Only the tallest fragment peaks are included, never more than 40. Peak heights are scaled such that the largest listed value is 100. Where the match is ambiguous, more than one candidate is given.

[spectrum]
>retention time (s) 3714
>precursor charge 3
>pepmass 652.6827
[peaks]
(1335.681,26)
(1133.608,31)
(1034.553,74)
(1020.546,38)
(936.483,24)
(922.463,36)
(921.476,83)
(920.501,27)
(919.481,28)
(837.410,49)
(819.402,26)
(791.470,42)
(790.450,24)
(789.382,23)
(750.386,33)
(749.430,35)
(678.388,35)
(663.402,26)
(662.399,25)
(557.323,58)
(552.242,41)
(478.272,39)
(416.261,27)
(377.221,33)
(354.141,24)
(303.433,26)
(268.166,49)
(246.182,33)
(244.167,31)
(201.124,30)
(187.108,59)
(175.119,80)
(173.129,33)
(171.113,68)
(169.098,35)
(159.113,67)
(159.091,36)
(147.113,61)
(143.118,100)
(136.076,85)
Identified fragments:
- y(1), 147.11
- y(2), 246.18
- y(3), 377.22
- y(4), 478.27
- y(6), 678.39
- y(7), 749.43
- y(9), 921.48
- y(10), 1020.55
- y(13), 1335.68
- b(2), 187.11
- b(8), 837.41
- b(9), 936.48
- b(2)-H2O, 169.10
- b(3)-H2O, 268.17
- b(8)-H2O, 819.40
- a(2), 159.11
- internal-SL-CO, 173.13
- internal-SL, 201.12
- internal-HSE, 354.14
- internal-PTHSE, 552.24
Putative peptide: VSVPTHSEVVGDASLTMVK (prob. 0.99)
PTMs: none | Chemical formula: C84H142N22O29S | Mass error: +11.7 ppm | Bond coverage: 11 of 18 | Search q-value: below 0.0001 | From protein: Versican core protein (VCAN, A0ABI7Z9G7) | Location: 102-120

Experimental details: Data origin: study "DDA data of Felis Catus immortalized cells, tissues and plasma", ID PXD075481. The sample was prepared from Felis catus. The sample: material: brain tissue; health: healthy. Enzyme used for proteolysis: trypsin. Instrument and fragmentation method: Q Exactive HF, HCD.